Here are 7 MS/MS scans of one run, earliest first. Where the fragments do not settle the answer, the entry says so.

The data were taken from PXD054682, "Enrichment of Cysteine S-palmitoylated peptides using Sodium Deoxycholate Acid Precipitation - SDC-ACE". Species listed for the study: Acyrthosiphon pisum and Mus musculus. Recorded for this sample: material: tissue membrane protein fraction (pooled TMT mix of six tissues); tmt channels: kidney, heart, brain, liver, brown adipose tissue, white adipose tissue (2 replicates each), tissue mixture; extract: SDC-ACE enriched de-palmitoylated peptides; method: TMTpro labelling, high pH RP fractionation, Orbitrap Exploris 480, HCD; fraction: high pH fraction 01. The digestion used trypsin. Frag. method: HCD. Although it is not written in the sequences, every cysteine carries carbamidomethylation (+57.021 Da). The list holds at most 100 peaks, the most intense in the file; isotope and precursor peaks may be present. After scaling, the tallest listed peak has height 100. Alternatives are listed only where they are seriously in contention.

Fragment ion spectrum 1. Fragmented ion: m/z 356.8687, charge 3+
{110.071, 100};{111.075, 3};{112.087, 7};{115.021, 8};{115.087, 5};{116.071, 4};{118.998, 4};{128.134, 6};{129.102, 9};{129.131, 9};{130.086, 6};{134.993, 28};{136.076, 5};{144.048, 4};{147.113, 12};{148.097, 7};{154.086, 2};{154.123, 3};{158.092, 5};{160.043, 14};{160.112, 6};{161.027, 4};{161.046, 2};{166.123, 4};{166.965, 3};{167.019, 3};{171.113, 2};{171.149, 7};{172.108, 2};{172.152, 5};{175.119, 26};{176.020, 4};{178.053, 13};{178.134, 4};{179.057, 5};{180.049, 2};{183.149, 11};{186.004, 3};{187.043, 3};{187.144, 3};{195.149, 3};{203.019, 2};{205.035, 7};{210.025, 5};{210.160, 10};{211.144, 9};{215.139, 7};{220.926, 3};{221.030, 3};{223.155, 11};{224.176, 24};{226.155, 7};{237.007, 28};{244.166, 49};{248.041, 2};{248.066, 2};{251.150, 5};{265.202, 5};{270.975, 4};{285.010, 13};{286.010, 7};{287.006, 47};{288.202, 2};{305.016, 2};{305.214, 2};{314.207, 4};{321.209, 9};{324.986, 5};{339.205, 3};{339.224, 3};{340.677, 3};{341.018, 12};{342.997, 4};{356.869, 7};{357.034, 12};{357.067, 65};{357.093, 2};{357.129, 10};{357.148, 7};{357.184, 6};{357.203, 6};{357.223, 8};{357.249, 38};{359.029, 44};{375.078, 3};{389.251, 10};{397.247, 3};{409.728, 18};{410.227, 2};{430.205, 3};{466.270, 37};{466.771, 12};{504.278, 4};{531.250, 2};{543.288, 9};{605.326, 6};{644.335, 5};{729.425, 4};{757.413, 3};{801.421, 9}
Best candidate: HLGRTDTIR - 0.99
Cleavages seen: 7 of 8; Taxon: Mus musculus
Assignments: y1 +R 175.119, y2 +I 288.202, y3 +T 389.251, y4 +D 504.278, y5 +T 605.326, y7²⁺ +GR 409.728, y8²⁺ +L 466.270, b2 +HL 251.150, b6²⁺ 340.677, y1-NH3 158.092, y7-NH3 801.421, a2 223.155, precursor³⁺ 356.869, internal GRTD 430.205, immonium H 110.071, immonium R-NH3 112.087, immonium H+i 111.075, y7²⁺+i 410.227, y8²⁺+i 466.771

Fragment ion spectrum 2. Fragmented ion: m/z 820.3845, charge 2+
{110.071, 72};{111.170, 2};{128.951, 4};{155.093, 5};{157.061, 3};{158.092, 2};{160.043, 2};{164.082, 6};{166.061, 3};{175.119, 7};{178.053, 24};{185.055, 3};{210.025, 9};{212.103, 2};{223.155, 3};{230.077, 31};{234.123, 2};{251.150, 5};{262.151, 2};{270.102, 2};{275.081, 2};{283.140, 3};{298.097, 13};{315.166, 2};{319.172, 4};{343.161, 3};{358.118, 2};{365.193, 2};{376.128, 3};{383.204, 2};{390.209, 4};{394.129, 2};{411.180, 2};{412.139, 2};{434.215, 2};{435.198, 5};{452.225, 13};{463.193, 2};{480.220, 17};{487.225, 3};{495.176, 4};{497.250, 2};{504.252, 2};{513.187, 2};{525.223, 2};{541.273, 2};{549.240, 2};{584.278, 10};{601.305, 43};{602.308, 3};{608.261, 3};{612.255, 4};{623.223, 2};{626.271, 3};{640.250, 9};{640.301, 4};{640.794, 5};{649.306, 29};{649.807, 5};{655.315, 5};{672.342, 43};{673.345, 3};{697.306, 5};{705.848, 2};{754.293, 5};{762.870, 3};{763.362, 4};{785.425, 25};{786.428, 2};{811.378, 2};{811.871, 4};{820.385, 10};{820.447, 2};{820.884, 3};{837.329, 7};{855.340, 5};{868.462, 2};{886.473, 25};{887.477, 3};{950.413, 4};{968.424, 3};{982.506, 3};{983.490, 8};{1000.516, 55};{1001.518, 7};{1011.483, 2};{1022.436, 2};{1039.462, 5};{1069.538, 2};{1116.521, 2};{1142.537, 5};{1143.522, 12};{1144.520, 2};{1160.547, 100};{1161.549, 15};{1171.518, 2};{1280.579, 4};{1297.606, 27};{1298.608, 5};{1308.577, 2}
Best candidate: NN[+0.9840]IHCNTIAPNAGSR - 0.65; alternatively N[+0.9840]NIHCNTIAPNAGSR - 0.30
Same sequence; the site is what is uncertain.
Taxon: Mus musculus
Assignments (best match): y1 +R 175.119, y2 +S 262.151, y3 +G 319.172, y4 +A 390.209, y5 +N 504.252, y6 +P 601.305, y7 +A 672.342, y8 +I 785.425, y9 +T 886.473, y10 +N 1000.516, y11 +C 1160.547, y12 +H 1297.606, y12²⁺ 649.306, y13²⁺ +I 705.848, y14²⁺ +N[+0.9840] 763.362, b2 +NN[+0.9840] 230.077, b3 +I 343.161, b4 +H 480.220, b5 +C 640.250, b6 +N 754.293, b7 +T 855.340, b8 +I 968.424, b9 +A 1039.462, y1-NH3 158.092, y5-NH3 487.225, y6-NH3 584.278, y7-NH3 655.315, y9-H2O 868.462, y10-H2O 982.506, y10-NH3 983.490, y11-H2O 1142.537, y11-NH3 1143.522, y12-NH3 1280.579, y12-H2O²⁺ 640.301, y12-NH3²⁺ 640.794, b4-NH3 463.193, b5-NH3 623.223, b7-H2O 837.329, b8-H2O 950.413, b9-NH3 1022.436, a3 315.166, a4 452.225, a5 612.255, precursor-H2O²⁺ 811.378, precursor-NH3²⁺ 811.871, precursor²⁺ 820.385, internal PN 212.103, internal IH-CO 223.155, internal IH 251.150, internal HC-CO 270.102, internal CN 275.081, internal APN 283.140, internal HC 298.097, internal CNT-H2O 358.118, internal CNT 376.128, internal IHC 411.180, internal HCN 412.139, internal HCNT 513.187, internal IHCN 525.223, immonium H 110.071, y6+i 602.308, y12²⁺+i 649.807, y7+i 673.345, y8+i 786.428, precursor²⁺+i 820.884, y9+i 887.477, y10+i 1001.518, y11-NH3+i 1144.520, y11+i 1161.549, y12+i 1298.608

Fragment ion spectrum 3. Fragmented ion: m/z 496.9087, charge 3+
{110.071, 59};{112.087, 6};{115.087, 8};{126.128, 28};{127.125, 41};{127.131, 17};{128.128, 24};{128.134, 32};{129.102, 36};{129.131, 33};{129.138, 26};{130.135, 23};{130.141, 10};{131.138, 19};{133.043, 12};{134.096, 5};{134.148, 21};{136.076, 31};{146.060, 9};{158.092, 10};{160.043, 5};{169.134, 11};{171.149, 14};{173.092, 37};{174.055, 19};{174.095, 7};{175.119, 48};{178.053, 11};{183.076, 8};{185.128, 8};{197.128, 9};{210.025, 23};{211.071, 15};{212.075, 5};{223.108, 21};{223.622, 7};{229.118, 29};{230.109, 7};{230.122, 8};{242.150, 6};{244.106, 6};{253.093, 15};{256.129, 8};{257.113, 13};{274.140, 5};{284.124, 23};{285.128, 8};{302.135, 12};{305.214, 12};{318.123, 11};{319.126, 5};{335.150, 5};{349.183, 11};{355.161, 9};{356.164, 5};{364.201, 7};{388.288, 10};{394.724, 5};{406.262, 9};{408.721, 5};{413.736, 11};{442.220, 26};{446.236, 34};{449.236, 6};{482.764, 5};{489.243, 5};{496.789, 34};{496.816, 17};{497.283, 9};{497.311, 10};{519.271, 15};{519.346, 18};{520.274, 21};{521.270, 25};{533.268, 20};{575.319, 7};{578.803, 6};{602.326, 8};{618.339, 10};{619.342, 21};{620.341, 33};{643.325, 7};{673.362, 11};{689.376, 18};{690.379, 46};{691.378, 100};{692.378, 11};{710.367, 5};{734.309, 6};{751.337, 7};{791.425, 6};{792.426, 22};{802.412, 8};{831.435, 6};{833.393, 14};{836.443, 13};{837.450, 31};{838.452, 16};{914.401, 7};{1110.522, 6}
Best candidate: SYKPVYW[+31.9898]SPSSR - 0.75; alternatively something unlisted - 0.25
Assignments: y1 +R 175.119, y3 +SS 349.183, y4 +P 446.236, y4²⁺ 223.622, y5 +S 533.268, y6 +W[+31.9898] 751.337, y7 +Y 914.401, y9 +PV 1110.522, b5 575.319, y1-NH3 158.092, y6-NH3 734.309, a2 223.108, immonium R-NH3 112.087, immonium Y 136.076

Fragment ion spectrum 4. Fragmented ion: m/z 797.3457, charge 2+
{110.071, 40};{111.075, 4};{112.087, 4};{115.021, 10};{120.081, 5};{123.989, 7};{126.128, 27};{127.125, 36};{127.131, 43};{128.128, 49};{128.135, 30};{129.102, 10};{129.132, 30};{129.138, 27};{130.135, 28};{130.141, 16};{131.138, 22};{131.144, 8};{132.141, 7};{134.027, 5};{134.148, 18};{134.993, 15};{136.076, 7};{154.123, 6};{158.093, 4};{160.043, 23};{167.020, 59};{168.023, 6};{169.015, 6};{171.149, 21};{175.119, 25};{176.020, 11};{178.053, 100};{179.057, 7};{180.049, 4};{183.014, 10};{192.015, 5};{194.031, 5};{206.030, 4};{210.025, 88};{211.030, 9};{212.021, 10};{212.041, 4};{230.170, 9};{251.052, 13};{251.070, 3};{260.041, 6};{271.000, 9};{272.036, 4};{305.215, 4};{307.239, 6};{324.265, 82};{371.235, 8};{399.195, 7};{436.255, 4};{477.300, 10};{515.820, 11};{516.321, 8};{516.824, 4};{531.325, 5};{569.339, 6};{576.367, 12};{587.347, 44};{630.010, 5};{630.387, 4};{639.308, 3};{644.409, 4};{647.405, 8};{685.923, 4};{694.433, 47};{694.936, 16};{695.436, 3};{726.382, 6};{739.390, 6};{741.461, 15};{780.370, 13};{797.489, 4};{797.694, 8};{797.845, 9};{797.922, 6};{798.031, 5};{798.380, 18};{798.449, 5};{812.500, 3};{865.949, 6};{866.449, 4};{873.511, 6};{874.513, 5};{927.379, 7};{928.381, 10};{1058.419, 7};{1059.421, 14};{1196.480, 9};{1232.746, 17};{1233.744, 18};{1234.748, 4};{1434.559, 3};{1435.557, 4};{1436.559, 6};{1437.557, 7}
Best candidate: unknown

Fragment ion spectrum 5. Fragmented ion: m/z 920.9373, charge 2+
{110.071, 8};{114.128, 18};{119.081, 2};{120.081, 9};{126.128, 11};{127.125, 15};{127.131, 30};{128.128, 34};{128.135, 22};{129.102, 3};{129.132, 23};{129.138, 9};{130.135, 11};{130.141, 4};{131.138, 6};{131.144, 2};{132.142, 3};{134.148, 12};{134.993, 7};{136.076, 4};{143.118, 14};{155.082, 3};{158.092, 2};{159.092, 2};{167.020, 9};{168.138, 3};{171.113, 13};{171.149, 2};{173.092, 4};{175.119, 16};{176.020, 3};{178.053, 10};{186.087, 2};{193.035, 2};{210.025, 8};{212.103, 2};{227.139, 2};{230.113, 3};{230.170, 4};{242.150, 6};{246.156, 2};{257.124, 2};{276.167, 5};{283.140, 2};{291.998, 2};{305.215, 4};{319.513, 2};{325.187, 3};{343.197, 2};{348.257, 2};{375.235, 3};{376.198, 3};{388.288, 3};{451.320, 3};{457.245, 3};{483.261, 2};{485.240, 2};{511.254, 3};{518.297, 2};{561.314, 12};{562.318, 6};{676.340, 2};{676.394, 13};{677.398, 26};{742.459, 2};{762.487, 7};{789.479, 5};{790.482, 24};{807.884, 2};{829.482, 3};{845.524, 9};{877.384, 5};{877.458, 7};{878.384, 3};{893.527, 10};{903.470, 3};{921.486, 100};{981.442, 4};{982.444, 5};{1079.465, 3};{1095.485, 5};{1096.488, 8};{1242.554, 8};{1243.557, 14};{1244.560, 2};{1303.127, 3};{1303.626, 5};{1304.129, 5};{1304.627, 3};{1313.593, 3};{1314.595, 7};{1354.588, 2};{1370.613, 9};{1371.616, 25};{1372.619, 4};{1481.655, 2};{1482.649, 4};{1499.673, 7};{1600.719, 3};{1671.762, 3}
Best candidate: AVATQGAFNSW[+31.9898]DWVTR - 0.90
Cleavages seen: 13 of 15; Taxon: Mus musculus
Assignments: y1 +R 175.119, y2 +T 276.167, y3 +V 375.235, y4 +W 561.314, y5 +D 676.340, y7 +SW[+31.9898] 981.442, y8 +N 1095.485, y9 +F 1242.554, y10 +A 1313.593, y11 +G 1370.613, b2 +AV 171.113, b3 +A 242.150, b4 +T 343.197, y1-NH3 158.092, y6-NH3 877.384, y12-NH3 1481.655, b4-H2O 325.187, b6-NH3 511.254, a2 143.118, internal QGA 257.124, immonium F 120.081, immonium W 159.092, y4+i 562.318, y6-NH3+i 878.384, y12-NH3+i 1482.649

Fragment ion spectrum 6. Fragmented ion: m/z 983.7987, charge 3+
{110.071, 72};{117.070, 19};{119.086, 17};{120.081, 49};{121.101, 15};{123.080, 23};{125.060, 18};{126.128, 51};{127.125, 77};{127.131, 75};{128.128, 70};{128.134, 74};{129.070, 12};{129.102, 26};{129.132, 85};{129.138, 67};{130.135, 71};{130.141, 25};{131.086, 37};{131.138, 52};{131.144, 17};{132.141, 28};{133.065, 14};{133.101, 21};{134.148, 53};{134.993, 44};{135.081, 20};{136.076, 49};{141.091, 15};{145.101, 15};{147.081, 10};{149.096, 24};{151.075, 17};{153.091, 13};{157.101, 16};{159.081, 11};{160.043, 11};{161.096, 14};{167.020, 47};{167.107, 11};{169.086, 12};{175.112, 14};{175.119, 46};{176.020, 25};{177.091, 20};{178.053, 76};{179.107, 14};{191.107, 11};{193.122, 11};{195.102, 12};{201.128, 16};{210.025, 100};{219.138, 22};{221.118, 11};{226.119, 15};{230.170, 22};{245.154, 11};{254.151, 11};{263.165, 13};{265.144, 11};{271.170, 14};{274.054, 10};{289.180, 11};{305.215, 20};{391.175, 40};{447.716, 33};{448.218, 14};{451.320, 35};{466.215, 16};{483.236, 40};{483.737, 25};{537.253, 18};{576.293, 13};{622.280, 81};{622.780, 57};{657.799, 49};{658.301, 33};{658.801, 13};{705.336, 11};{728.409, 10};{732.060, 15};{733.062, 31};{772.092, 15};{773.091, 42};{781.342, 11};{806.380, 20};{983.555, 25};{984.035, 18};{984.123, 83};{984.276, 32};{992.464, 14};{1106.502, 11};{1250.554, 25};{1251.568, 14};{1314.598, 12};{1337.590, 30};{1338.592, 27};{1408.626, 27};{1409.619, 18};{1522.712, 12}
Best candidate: RGHDAPM[+15.9949]IAYDALLASGSNWTELCQR selected as M+1 - 0.90; alternatively RGHDAP[+15.9949]MIAYDALLASGSNWTELCQR selected as M+1 - 0.10
Same sequence; the site is what is uncertain.
Cleavages seen: 16 of 25; Taxon: Mus musculus
Assignments (best match): y1 +R 175.119, y4 +LCQ 576.293, y5 +E 705.336, y6 +T 806.380, y7 +W 992.464, y8 +N 1106.502, y10 +GS 1250.554, y11 +S 1337.590, y12 +A 1408.626, b4 466.215, b5 +A 537.253, b7 +PM[+15.9949] 781.342, b7²⁺ 391.175, b8²⁺ +I 447.716, b9²⁺ +A 483.236, b11²⁺ +YD 622.280, b12 +A 1314.598, b12²⁺ 657.799, immonium H 110.071, immonium Y 136.076, b8²⁺+i 448.218, b9²⁺+i 483.737, b11²⁺+i 622.780, b12²⁺+i 658.301, b12²⁺+2i 658.801, y10+i 1251.568, y11+i 1338.592, y12+i 1409.619

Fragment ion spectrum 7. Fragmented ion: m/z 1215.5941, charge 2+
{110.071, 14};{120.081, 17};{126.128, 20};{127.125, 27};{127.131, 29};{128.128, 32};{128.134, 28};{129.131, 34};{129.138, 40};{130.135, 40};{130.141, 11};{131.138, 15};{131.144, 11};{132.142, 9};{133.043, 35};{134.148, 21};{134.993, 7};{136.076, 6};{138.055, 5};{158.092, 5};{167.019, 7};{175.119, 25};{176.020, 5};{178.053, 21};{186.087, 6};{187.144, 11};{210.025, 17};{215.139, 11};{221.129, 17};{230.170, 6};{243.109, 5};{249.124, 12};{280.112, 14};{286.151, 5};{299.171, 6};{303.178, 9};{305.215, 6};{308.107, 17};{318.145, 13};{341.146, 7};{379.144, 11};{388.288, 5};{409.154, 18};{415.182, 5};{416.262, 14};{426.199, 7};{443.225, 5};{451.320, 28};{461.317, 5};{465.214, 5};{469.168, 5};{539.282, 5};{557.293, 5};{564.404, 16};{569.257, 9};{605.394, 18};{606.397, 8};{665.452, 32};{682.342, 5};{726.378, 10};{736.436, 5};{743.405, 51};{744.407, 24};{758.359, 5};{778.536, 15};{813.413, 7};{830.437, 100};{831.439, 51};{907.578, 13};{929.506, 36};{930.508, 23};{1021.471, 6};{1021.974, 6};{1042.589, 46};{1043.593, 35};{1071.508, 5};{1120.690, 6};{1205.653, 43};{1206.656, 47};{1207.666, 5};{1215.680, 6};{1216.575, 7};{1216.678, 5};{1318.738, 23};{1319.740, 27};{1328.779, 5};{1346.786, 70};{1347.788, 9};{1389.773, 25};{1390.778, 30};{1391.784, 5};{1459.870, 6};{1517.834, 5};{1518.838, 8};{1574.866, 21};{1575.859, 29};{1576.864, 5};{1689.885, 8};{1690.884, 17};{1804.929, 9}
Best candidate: TFCFANN[+0.9840]GQALYLVSPTEIQR - 0.95
Cleavages seen: 15 of 20; Taxon: Mus musculus
Assignments: y1 +R 175.119, y2 +Q 303.178, y3 +I 416.262, y6 +PTE 743.405, y7 +S 830.437, y8 +V 929.506, y9 +L 1042.589, y10 +Y 1205.653, y11 +L 1318.738, y12 +A 1389.773, y13 +Q 1517.834, y14 +G 1574.866, y15 +N[+0.9840] 1689.885, b2 +TF 249.124, b3 +C 409.154, y1-NH3 158.092, y2-NH3 286.151, y6-NH3 726.378, y7-NH3 813.413, a2 221.129, internal CFA 379.144, internal SPTE 415.182, immonium F 120.081, immonium C(cam) 133.043, immonium Y 136.076, y6+i 744.407, y7+i 831.439, y8+i 930.508, y9+i 1043.593, y10+i 1206.656, y10+2i 1207.666, y11+i 1319.740, y12+i 1390.778, y12+2i 1391.784, y13+i 1518.838, y14+i 1575.859, y14+2i 1576.864